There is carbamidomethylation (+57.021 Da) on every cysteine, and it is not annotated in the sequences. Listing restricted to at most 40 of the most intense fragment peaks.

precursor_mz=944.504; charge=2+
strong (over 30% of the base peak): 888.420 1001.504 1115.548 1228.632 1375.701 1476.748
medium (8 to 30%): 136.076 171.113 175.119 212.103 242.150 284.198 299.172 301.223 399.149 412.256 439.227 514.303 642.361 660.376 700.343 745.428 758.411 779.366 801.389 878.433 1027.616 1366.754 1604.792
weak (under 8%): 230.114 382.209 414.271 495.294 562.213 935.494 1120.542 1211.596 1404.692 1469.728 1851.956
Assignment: LGLQTFINLSTNFYTR
Match probability: 0.99
Modified residues: none; Calculated mass: 1886.9890 Da; Explained intensity: 77%; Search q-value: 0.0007; From protein: Two-on-two hemoglobin-3 (GLB3, Q67XG0); Protein's organism: Arabidopsis thaliana; Neutral mass: 1886.993 Da
Peak annotations: y(1) 175.119 | y(3) 439.227 | y(5) 700.343 | y(6) 801.389 | y(7) 888.420 | y(8) 1001.504 | y(9) 1115.548 | y(10) 1228.632 | y(11) 1375.701 | y(12) 1476.748 | b(2) 171.113 | b(3) 284.198 | b(4) 412.256 | b(6) 660.376 | y(10)-NH3 1211.596 | b(5)-H2O 495.294 | b(6)-H2O 642.361 | precursor-H2O++ 935.494 | int(QT-H2O) 212.103 | int(QT) 230.114 | int(LQ) 242.150 | int(GLQ) 299.172 | imm. Y 136.076

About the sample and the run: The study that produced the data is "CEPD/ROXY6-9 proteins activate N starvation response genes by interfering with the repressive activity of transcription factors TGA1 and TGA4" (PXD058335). In terms of species, the sample is from Arabidopsis thaliana. Conditions of this sample: strain: Col-0; material: root; treatment: biotin 150 µM, 1 h; extract: streptavidin pull-down of biotinylated proteins. Digestion was done with trypsin. Acquisition was done on Q Exactive HF. Where isotope peaks gave a fragment's charge, it was converted to its singly charged m/z.